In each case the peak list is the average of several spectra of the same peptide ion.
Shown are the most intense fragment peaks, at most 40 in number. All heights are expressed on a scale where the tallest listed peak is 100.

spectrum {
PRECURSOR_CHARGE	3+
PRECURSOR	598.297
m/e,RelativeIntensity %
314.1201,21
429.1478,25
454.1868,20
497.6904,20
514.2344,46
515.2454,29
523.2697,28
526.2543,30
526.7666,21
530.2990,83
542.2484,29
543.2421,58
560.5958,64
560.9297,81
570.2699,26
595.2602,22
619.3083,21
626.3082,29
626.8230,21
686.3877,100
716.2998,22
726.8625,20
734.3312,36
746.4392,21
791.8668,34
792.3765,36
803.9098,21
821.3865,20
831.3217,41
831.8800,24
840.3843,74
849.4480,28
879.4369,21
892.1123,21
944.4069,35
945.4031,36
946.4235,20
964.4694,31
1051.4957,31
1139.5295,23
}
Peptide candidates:
- LPDTDLSSDYGVHFVK (confidence 0.99)
Mods: none
Formula: C81H121N19O27
Monoisotopic mass: 1791.8679 Da
Intensity explained: 54%
Cleavages seen: 8 of 15
Residues whose order the peaks leave open: D3-D5, L6-S7, G11-V12, H13-K16
Interpreted peaks: 429.1478 = int(PDTD), 526.2543 = y9++, 530.2990 = y4, 560.5958 = y15+++, 560.9297 = y15+++ iso1, 626.3082 = y11++, 686.3877 = y6, 791.8668 = y14++, 792.3765 = y14++ iso1, 831.8800 = y15-NH3++, 840.3843 = y15++, 849.4480 = y7, 944.4069 = b9, 945.4031 = b9 iso1, 964.4694 = y8, 1051.4957 = y9

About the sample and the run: The sample under study is from Zea mays. Peptides were fragmented with CID.